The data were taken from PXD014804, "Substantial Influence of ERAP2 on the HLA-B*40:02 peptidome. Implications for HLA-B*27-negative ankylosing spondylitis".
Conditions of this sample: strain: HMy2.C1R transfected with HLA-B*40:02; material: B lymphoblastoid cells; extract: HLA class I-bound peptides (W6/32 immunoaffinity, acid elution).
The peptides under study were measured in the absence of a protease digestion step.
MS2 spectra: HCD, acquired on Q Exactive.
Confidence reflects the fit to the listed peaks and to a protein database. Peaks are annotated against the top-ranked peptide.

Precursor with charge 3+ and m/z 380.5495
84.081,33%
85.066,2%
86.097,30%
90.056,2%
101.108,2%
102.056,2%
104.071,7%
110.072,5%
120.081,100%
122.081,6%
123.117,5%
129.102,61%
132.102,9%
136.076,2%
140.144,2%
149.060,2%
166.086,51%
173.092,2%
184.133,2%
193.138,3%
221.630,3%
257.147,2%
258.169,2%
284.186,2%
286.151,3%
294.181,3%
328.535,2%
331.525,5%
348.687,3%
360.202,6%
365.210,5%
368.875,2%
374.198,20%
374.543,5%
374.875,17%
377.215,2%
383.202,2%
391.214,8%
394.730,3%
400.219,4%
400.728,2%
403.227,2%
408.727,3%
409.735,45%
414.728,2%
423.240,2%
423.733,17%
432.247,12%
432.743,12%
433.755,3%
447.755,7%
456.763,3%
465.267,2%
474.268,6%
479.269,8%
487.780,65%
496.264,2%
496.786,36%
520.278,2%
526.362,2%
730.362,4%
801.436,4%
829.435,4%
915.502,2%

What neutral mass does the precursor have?
Evaluating 3 × (m/z − 1.00728) gives 1138.627 Da.

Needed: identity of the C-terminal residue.
Phenylalanine, symbol F.

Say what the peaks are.
m/z 166.086: y(1)
m/z 294.181: y(2)
m/z 286.151: b(2)
m/z 221.630: b(3)²⁺
m/z 257.147: b(4)²⁺
m/z 374.198: b(6)²⁺
m/z 423.733: b(7)²⁺
m/z 487.780: b(8)²⁺
m/z 496.264: b(4)-NH3
m/z 730.362: b(6)-NH3
m/z 829.435: b(7)-NH3
m/z 414.728: b(7)-H2O²⁺
m/z 479.269: b(8)-NH3²⁺
m/z 374.543: parent-H2O³⁺
m/z 374.875: parent-NH3³⁺
m/z 84.081: imm K-NH3
m/z 101.108: imm K
m/z 102.056: imm E
m/z 120.081: imm F

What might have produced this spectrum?
RERAFSVKF (99%)

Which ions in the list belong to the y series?
y1 and y2.

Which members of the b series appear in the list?
b2, b3, b4, b6, b7 and b8.

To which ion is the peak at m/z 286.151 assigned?
At m/z 286.151: b(2), corresponding to the first 2 residues (RE), charge 1+.